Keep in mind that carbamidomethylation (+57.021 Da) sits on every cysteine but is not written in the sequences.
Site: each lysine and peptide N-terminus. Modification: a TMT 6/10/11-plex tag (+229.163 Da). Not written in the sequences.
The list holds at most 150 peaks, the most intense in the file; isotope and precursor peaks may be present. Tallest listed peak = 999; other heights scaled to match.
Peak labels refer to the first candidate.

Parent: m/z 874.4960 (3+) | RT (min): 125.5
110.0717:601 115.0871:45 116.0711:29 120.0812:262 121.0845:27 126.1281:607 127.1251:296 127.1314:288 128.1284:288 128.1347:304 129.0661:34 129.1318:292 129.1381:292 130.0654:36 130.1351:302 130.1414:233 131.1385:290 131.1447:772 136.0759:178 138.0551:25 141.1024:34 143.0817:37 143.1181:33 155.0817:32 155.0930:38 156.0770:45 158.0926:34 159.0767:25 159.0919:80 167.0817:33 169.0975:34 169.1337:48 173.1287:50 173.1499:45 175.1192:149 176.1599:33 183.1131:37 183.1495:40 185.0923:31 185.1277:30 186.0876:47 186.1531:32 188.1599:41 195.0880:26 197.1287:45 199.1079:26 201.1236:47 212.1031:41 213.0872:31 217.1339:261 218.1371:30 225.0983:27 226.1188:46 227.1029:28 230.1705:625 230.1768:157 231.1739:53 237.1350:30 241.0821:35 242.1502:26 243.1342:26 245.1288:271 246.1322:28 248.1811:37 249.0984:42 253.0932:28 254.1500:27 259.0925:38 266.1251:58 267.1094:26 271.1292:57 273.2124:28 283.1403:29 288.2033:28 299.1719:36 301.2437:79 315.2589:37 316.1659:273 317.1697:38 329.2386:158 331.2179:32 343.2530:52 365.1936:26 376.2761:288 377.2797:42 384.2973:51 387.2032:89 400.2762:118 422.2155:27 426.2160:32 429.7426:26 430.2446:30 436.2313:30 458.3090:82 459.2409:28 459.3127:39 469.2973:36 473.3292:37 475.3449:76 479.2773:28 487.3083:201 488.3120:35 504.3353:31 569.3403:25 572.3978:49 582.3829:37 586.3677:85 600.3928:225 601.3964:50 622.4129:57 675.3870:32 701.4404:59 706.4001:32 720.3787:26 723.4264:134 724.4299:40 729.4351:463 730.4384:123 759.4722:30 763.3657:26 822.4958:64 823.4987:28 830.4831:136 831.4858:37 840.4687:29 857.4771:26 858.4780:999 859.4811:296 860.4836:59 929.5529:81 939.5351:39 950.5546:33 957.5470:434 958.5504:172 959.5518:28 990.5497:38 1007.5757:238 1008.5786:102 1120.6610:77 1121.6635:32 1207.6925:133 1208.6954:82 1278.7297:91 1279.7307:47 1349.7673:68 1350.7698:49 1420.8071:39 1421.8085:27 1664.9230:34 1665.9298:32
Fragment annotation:
m/z 175.12: y1
m/z 288.20: y2
m/z 458.31: y4
m/z 586.37: y5
m/z 723.43: y6
m/z 822.50: y7
m/z 950.55: y8
m/z 1007.58: y9
m/z 1120.66: y10
m/z 1207.69: y11
m/z 1278.73: y12
m/z 1349.77: y13
m/z 675.39: y13^2
m/z 1420.81: y14
m/z 1664.92: y16
m/z 329.24: b1
m/z 400.28: b2
m/z 487.31: b3
m/z 600.39: b4
m/z 729.44: b5
m/z 858.48: b6
m/z 957.55: b7
m/z 158.09: y1-NH3
m/z 569.34: y5-NH3
m/z 706.40: y6-NH3
m/z 990.55: y9-NH3
m/z 469.30: b3-H2O
m/z 582.38: b4-H2O
m/z 840.47: b6-H2O
m/z 939.54: b7-H2O
m/z 301.24: a1
m/z 572.40: a4
m/z 701.44: a5
m/z 830.48: a6
m/z 929.55: a7
m/z 115.09: int(AA-CO)
m/z 143.08: int(AA)
m/z 159.08: int(AS)
m/z 169.13: int(VP-CO)
m/z 173.13: int(SL-CO)
m/z 183.11: int(SL-H2O)
m/z 186.09: int(GQ)
m/z 197.13: int(VP)
m/z 201.12: int(SL)
m/z 217.13: int(PF-CO)
m/z 237.14: int(VH)
m/z 241.08: int(EE-H2O)
m/z 243.13: int(LE)
m/z 245.13: int(PF)
m/z 259.09: int(EE)
m/z 266.13: int(HQ)
m/z 299.17: int(IGQ)
m/z 316.17: int(PFA)
m/z 365.19: int(QVH)
m/z 387.20: int(PFAA)
m/z 422.22: int(GQVH)
m/z 436.23: int(HQGL)
m/z 110.07: imm. H
m/z 120.08: imm. F
m/z 230.17: cleaved tag
m/z 126.13: reporter ion
m/z 127.13: reporter ion
m/z 127.13: reporter ion
m/z 128.13: reporter ion
m/z 128.13: reporter ion
m/z 129.13: reporter ion
m/z 129.14: reporter ion
m/z 130.14: reporter ion
m/z 130.14: reporter ion
m/z 131.14: reporter ion
m/z 131.14: reporter ion
m/z 121.08: imm. F+i
m/z 218.14: int(PF-CO)+i
m/z 231.17: cleaved tag+i
m/z 246.13: int(PF)+i
m/z 317.17: int(PFA)+i
m/z 459.31: y4+i
m/z 488.31: b3+i
m/z 601.40: b4+i
m/z 724.43: y6+i
m/z 730.44: b5+i
m/z 823.50: y7+i
m/z 831.49: a6+i
m/z 859.48: b6+i
m/z 860.48: b6+2i
m/z 958.55: b7+i
m/z 959.55: b7+2i
m/z 1008.58: y9+i
m/z 1121.66: y10+i
m/z 1208.70: y11+i
m/z 1279.73: y12+i
m/z 1350.77: y13+i
m/z 1421.81: y14+i
m/z 1665.93: y16+i
Sequence: VASLEEVPFAAASIGQVHQGLLR (firm)
PTMs: only the fixed ones; Elemental formula: C115[13C]4H194N31[15N]O34; Theoretical neutral mass: 2620.4540 Da; Precursor mass error: +4.6 ppm; Cleavages seen: 20 of 22; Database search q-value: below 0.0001; Protein: Atypical kinase COQ8B, mitochondrial (COQ8B, Q96D53); Organism: Homo sapiens

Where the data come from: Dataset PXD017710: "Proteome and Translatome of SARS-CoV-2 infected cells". Species sampled: Homo sapiens. Enzyme used for proteolysis: trypsin. Spectra were acquired by HCD fragmentation; the instrument was Q Exactive HF.